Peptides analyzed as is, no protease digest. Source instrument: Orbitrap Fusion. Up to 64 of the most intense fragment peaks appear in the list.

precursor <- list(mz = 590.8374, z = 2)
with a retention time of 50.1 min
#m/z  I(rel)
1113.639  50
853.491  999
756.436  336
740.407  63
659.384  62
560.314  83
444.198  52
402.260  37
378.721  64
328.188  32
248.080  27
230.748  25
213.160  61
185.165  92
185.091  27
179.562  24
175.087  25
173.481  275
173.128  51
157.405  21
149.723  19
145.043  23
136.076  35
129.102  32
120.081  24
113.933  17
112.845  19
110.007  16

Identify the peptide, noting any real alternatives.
{"VLDPPVGNTRL": "99%"}

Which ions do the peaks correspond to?
y8 at 853.491 | y7 at 756.436 | a2 at 185.165 | y5 at 560.314 | y7^2 at 378.721 | y6 at 659.384 | b2 at 213.160 | b3 at 328.188

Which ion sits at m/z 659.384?
The ion y6 gives the peak at m/z 659.384; it corresponds to the last 6 residues (VGNTRL), charge 1+.

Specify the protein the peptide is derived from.
Serine/threonine-protein phosphatase 6 regulatory subunit 3 (PPP6R3, Q5H9R7), residues 335 to 345.

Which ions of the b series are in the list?
b2 and b3.

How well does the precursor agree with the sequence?
Calculated m/z 590.8379 implies an error of -0.8 ppm.